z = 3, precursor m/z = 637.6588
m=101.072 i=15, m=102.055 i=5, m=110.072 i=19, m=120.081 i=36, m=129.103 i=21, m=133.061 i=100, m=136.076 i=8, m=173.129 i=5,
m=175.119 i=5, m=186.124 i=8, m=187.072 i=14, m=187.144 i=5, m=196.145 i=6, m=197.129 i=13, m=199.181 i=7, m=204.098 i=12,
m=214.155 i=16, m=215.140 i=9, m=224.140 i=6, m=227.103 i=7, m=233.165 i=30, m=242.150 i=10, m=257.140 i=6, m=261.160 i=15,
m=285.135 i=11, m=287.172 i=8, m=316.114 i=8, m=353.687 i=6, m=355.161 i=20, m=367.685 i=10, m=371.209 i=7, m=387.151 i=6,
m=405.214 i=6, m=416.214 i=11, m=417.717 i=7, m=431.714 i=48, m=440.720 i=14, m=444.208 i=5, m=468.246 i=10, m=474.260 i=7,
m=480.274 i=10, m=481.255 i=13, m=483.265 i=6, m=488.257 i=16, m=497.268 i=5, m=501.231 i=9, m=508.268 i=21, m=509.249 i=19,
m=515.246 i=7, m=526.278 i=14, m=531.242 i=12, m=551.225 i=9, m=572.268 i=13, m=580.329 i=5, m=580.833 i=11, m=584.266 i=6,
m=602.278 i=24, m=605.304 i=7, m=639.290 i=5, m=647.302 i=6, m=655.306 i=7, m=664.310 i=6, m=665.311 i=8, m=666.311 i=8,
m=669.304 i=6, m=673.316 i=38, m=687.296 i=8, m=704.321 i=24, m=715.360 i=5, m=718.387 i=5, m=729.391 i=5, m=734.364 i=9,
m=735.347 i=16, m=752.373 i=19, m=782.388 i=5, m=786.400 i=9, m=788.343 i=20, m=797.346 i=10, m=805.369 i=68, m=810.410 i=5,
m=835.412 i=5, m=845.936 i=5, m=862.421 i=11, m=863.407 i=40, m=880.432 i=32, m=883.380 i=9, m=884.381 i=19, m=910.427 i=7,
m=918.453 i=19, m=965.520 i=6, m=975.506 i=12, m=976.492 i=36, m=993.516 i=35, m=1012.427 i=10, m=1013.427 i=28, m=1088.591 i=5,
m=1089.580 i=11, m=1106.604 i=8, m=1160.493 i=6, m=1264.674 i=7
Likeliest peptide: QIFHPEQLITGKEDAAN (confidence 0.50) / QLFHPEQLITGKEDAAN (confidence 0.50)
The sequence fits with Ile and with Leu.
Observed mass: 1909.955 Da
Peak annotations for the first candidate: {"133.061": "y1", "204.098": "y2", "647.302": "y6", "704.321": "y7", "805.369": "y8", "918.453": "y9", "835.412": "y15²⁺", "242.150": "b2", "526.278": "b4", "752.373": "b6", "880.432": "b7", "440.720": "b7²⁺", "993.516": "b8", "1106.604": "b9", "1264.674": "b11", "187.072": "y2-NH3", "687.296": "y7-NH3", "788.343": "y8-NH3", "224.140": "b2-H2O", "371.209": "b3-H2O", "508.268": "b4-H2O", "509.249": "b4-NH3", "734.364": "b6-H2O", "735.347": "b6-NH3", "367.685": "b6-H2O²⁺", "862.421": "b7-H2O", "863.407": "b7-NH3", "431.714": "b7-H2O²⁺", "975.506": "b8-H2O", "976.492": "b8-NH3", "488.257": "b8-H2O²⁺", "1088.591": "b9-H2O", "1089.580": "b9-NH3", "810.410": "b14-NH3²⁺", "101.072": "a1", "214.155": "a2", "965.520": "a8", "186.124": "int(GK)", "187.144": "int(IT-CO)", "197.129": "int(IT-H2O)", "215.140": "int(IT)", "227.103": "int(PE)", "233.165": "int(IF-CO)", "257.140": "int(FH-CO)", "261.160": "int(IF)", "285.135": "int(FH)", "287.172": "int(TGK)", "316.114": "int(EDA)", "355.161": "int(PEQ)", "387.151": "int(EDAA)", "416.214": "int(TGKE)", "444.208": "int(KEDA)", "468.246": "int(PEQL)", "102.055": "imm. E", "110.072": "imm. H", "120.081": "imm. F"}

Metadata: The sample analysed here came from Homo sapiens. Sample details: material: bladder tissue; method: LC-MS/MS, Q Exactive HF. Note that fragmentation was by HCD.